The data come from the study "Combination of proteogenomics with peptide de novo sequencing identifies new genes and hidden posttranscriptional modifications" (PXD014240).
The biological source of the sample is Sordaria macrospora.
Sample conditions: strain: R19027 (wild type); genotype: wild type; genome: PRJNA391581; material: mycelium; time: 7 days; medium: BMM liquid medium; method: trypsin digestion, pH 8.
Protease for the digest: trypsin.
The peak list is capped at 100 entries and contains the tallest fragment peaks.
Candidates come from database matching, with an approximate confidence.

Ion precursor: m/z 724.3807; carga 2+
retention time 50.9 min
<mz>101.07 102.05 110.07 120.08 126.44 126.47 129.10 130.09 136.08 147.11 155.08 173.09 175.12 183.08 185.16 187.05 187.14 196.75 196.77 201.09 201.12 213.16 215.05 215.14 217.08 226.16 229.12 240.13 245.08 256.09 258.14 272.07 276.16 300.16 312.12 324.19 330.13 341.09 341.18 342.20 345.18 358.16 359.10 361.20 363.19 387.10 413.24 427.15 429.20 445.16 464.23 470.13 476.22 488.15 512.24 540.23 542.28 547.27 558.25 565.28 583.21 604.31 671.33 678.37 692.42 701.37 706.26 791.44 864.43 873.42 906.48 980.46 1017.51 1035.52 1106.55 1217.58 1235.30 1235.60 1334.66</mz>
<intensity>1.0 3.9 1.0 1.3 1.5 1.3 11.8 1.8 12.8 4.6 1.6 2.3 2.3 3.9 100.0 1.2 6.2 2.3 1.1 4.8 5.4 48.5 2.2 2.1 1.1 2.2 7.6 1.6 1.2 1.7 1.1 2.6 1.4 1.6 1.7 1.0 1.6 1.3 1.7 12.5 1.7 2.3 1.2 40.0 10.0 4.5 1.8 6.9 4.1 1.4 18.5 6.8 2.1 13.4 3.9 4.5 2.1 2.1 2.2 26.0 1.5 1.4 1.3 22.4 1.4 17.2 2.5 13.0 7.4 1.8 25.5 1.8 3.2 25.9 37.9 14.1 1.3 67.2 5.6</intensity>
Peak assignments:
| m/z | ion |
|---|---|
| 147.11 | y1 |
| 276.16 | y2 |
| 363.19 | y3 |
| 464.23 | y4 |
| 565.28 | y5 |
| 678.37 | y6 |
| 791.44 | y7 |
| 906.48 | y8 |
| 1035.52 | y9 |
| 1106.55 | y10 |
| 1235.60 | y11 |
| 1334.66 | y12 |
| 213.16 | b2 |
| 342.20 | b3 |
| 413.24 | b4 |
| 542.28 | b5 |
| 129.10 | y1-H2O |
| 130.09 | y1-NH3 |
| 258.14 | y2-H2O |
| 345.18 | y3-H2O |
| 547.27 | y5-H2O |
| 1017.51 | y9-H2O |
| 1217.58 | y11-H2O |
| 324.19 | b3-H2O |
| 185.16 | a2 |
| 173.09 | internal-EA-CO |
| 183.08 | internal-EA-H2O |
| 187.14 | internal-LT-CO |
| 201.09 | internal-EA |
| 201.12 | internal-VE-CO |
| 215.14 | internal-LT |
| 217.08 | internal-SE |
| 229.12 | internal-VE |
| 245.08 | internal-ED |
| 300.16 | internal-VEA |
| 312.12 | internal-EAE-H2O |
| 330.13 | internal-EAE |
| 358.16 | internal-EDL |
| 429.20 | internal-VEAE |
| 102.05 | immonium E |
Sequence: LVEAEDLLTTSEK
Posterior probability: 99%
Modified residues: none | Chemical formula: C62H106N14O25 | Error: +1.0 ppm | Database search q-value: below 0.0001 | Source protein: Heme oxygenase-like protein (SMACR_02567, A0A8S8ZVN9) | Species: Sordaria macrospora | Observed mass: 1446.747 Da | Stretches of unproven order: none